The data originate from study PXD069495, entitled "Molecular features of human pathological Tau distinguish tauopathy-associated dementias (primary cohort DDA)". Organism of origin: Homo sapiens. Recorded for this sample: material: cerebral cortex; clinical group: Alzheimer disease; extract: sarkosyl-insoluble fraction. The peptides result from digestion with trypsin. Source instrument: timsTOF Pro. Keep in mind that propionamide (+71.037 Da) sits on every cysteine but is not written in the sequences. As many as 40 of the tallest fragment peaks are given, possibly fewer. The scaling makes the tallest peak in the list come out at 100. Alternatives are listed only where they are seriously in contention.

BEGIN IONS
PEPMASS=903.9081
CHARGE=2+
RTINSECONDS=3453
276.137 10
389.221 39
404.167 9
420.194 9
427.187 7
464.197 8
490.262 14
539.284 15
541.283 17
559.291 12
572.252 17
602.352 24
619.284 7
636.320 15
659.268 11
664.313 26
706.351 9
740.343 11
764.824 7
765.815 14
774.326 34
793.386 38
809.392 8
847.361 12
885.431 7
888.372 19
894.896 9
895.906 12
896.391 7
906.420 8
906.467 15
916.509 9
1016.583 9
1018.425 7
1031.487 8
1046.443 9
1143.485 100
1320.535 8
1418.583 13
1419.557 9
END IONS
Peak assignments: 464.197: y3, 774.326: y5, 888.372: y6, 1046.443: y8, 1143.485: y9, 572.252: y9^2+, 659.268: y10^2+, 1418.583: y11, 847.361: y13^2+, 389.221: b3, 490.262: b4, 664.313: b5, 764.824: y12-H2O^2+, 636.320: a5, 894.896: prec-H2O^2+, 276.137: internal-FQ
Putative IDs: {"IFQTCPSANYFDCR": 0.99}
Modified residues: only the fixed ones | Chemical formula: C79H115N21O24S2 | Mass error: +8.4 ppm | Share of listed intensity explained: 55% | Backbone bonds with an ion: 8 of 13 | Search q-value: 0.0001 | Organism: Homo sapiens | Observed mass: 1805.802 Da | Stretches of unproven order: F2-Q3, S7-A8, Y10-F11, D12-R14